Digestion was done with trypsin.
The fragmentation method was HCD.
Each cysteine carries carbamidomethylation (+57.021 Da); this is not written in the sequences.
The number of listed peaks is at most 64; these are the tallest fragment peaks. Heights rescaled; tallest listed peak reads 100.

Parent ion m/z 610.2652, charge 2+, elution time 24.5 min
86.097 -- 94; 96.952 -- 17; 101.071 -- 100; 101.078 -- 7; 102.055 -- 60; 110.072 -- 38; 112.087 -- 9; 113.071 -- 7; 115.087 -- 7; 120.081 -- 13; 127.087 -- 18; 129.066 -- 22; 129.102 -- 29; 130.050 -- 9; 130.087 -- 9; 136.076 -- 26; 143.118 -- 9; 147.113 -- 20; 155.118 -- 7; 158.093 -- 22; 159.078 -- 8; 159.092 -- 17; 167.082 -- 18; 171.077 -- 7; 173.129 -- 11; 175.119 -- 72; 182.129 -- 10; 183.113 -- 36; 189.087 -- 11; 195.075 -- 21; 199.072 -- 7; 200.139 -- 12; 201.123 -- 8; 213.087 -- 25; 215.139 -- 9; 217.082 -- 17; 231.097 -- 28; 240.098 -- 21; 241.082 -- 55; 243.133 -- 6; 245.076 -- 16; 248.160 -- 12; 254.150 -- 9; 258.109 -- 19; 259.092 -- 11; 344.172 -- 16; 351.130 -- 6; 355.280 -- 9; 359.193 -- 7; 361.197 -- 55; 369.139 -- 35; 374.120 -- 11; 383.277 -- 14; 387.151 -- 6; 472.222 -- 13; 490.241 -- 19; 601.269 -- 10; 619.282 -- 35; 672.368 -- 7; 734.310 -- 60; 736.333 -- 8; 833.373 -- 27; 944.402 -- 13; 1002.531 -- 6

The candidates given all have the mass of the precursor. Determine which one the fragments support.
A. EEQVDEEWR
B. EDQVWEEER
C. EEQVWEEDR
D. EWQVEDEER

A. For the b and y ions, the match counts are 8 for A, 2 for B, 5 for C and 1 for D.

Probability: 0.99
Annotation:
101.07 imm Q
102.06 a1
112.09 imm R-NH3
158.09 y1-NH3
159.09 imm W
175.12 y1
217.08 int(DE-CO)
231.10 a2
240.10 int(EQ-H2O)
241.08 b2-H2O
245.08 int(DE)
258.11 int(EQ)
259.09 b2
344.17 y2-NH3
361.20 y2
369.14 b3-H2O
374.12 int(DEE)
387.15 b3
490.24 y3
601.27 y4-H2O
619.28 y4
734.31 y5
833.37 y6
944.40 y7-NH3